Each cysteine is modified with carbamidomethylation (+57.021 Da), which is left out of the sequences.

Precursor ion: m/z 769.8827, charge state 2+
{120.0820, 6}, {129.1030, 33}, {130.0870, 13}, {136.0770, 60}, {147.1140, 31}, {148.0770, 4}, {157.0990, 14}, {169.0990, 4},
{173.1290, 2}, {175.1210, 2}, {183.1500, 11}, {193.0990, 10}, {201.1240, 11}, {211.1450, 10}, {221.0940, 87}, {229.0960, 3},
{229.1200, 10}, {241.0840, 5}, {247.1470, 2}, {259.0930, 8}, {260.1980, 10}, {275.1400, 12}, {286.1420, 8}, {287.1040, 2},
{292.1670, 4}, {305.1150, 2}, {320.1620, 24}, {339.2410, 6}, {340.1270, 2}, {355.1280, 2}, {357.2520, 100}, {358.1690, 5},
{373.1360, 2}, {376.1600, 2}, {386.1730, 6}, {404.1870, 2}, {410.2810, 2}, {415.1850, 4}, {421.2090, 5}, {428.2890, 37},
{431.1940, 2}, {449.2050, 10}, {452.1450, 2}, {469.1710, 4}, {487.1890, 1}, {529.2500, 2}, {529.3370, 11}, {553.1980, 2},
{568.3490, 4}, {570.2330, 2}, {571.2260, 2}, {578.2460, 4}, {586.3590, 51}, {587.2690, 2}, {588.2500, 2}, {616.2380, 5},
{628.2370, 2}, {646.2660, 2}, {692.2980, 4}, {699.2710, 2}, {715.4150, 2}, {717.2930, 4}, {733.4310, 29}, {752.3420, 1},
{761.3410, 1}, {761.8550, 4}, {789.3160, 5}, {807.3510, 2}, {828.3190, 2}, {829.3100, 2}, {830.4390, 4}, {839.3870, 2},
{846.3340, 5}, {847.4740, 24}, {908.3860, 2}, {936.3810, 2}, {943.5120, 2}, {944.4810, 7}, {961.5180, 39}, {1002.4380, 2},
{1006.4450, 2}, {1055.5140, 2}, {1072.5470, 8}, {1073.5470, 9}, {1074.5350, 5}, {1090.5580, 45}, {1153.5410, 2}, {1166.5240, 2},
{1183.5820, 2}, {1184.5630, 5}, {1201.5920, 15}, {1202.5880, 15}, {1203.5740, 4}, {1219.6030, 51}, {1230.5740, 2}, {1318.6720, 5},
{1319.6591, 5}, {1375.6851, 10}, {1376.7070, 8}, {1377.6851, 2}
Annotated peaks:
immonium F	120.08
y1-H2O+	129.10
y1-NH3+	130.09
immonium Y	136.08
y1+	147.11
int. GV	157.10
int. AP	169.10
int. PL-CO	183.15
a2+	193.10
int. VE-CO	201.12
int. PL	211.15
b2+	221.09
int. NN	229.10
int. VE	229.12
int. EE-H2O	241.08
int. EE	259.09
y2+	260.20
int. GVE	286.14
a3+	292.17
b3+	320.16
y3-H2O+	339.24
int. EEN-H2O	355.13
y3+	357.25
int. EEN	373.14
y4-H2O+	410.28
int. GVEE	415.19
a4+	421.21
y4+	428.29
b4-H2O+	431.19
b4+	449.21
y5+	529.34
y6-H2O+	568.35
b5+	578.25
y6+	586.36
b6+	692.30
y7-H2O+	715.42
y7+	733.43
b7-NH3+	789.32
y8-NH3+	830.44
y8+	847.47
b8-NH3+	936.38
y9-H2O+	943.51
y9-NH3+	944.48
y9+	961.52
y10-H2O+	1072.55
y10-H2O+ 13C	1073.55
y10+	1090.56
y11-H2O+	1201.59
y11-H2O+ 13C	1202.59
y11+	1219.60
y12+	1318.67
y13+	1375.69
Best hit: YGVEENNFGTAPLK
Confidence: confident
Modified residues: none
Calculated monoisotopic mass: 1537.7413 Da
Bond coverage: 13 of 13
Order taken from the database: none

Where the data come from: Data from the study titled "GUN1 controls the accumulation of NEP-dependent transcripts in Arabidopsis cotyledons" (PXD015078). Source species: Arabidopsis thaliana. Recorded for this sample: strain: Col-0; genotype: wild type; material: seedlings (cotyledons); treatment: lincomycin; time: 6 days after sowing; extract: soluble protein fraction. Cleaved with trypsin. Recorded on Q Exactive.